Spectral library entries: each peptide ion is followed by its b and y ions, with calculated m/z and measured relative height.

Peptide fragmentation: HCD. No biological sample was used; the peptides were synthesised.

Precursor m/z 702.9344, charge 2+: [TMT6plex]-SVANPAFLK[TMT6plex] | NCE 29
317.202 : 23 = b1
376.276 : 44 = y1
416.271 : 36 = b2
487.308 : 38 = b3
489.360 : 24 = y2
601.351 : 100 = b4
636.428 : 24 = y3
698.403 : 2 = b5
707.465 : 9 = y4
769.441 : 19 = b6
804.518 : 99 = y5
916.509 : 22 = b7
918.561 : 30 = y6
989.598 : 32 = y7
1029.593 : 20 = b8
1088.667 : 16 = y8

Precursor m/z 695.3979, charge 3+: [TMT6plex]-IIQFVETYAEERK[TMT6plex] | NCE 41
266.692 : 24 = y2++
331.213 : 34 = y3++
343.254 : 100 = b1
376.276 : 57 = y1
431.253 : 5 = y5++
456.338 : 54 = b2
512.785 : 4 = y6++
532.377 : 10 = y2
563.309 : 20 = y7++
584.397 : 68 = b3
627.830 : 5 = y8++
661.419 : 11 = y3
677.364 : 4 = y9++
731.465 : 49 = b4
750.898 : 8 = y10++
790.462 : 4 = y4
814.928 : 9 = y11++
830.534 : 15 = b5
854.959 : 3 = b12++
861.499 : 7 = y5
871.470 : 11 = y12++
959.576 : 12 = b6
1024.562 : 6 = y6
1060.624 : 5 = b7
1125.610 : 9 = y7
1254.653 : 10 = y8
1353.721 : 8 = y9
1423.767 : 2 = b10
1500.790 : 6 = y10

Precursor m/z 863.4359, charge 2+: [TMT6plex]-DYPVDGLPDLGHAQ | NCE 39
147.076 : 4 = y1
218.114 : 10 = y2
345.197 : 100 = b1
355.172 : 26 = y3
369.182 : 10 = y7++
412.194 : 12 = y4
508.260 : 79 = b2
525.278 : 8 = y5
605.313 : 16 = b3
640.305 : 1 = y6
704.382 : 16 = b4
737.358 : 9 = y7
819.409 : 59 = b5
876.430 : 56 = b6
907.463 : 1 = y9
989.514 : 37 = b7
1201.594 : 16 = b9
1314.678 : 4 = b10
1371.699 : 8 = b11